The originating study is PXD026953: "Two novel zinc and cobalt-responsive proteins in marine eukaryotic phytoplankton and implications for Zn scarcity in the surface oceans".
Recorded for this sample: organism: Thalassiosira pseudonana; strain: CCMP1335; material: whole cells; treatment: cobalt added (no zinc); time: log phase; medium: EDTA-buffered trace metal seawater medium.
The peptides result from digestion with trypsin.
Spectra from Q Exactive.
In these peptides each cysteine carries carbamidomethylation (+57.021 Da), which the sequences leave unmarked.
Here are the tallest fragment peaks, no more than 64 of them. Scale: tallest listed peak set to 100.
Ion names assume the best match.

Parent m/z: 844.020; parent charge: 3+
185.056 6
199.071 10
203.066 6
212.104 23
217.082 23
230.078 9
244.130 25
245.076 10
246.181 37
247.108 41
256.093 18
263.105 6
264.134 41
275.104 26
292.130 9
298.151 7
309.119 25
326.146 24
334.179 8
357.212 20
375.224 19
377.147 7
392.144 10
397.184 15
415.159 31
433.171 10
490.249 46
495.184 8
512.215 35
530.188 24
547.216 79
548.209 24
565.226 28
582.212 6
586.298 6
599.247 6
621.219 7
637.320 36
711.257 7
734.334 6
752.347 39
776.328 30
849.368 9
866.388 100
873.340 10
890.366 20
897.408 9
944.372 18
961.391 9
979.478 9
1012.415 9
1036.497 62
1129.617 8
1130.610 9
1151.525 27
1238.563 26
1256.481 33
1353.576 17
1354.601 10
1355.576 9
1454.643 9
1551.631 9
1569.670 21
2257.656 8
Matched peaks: {"y_2": 246.181, "y_3": 375.224, "y_4": 490.249, "y_5": 637.320, "y_6": 752.347, "y_7": 866.388, "y_8": 979.478, "y_9": 1036.497, "y_10": 1151.525, "y_11": 1238.563, "y_12": 1353.576, "y_13": 1454.643, "y_14": 1569.670, "b_2": 292.130, "b_5": 565.226, "b_7": 776.328, "b_8": 890.366, "b_9": 961.391, "y_3-18": 357.212, "y_6-18": 734.334, "y_7-17": 849.368, "y_14-18": 1551.631, "b_2-17": 275.104, "b_4-17": 433.171, "b_5-18": 547.216, "b_5-17": 548.209, "b_8-17": 873.340, "b_9-17": 944.372, "a_2": 264.134, "int DS-18": 185.056, "int TD-18": 199.071, "int DS": 203.066, "int PN": 212.104, "int TD": 217.082, "int ND": 230.078, "int DE": 245.076, "int DF": 263.105, "int PNN": 326.146, "int NDF": 377.147, "int FDE": 392.144, "int PNNA": 397.184, "int NNAD": 415.159}
Best hit: QYGTDPNNADTDSDGLNDFDEVK [near certain]
Formula: C104H152N28O46; Share of listed intensity explained: 75%; Bond coverage: 17 of 22; Source protein: Uncharacterized protein (THAPSDRAFT_10661, B8CE63); Neutral mass: 2529.038 Da; Residues the ladder does not order: Q1-Y2, G3-D5, P6-N7, V22-K23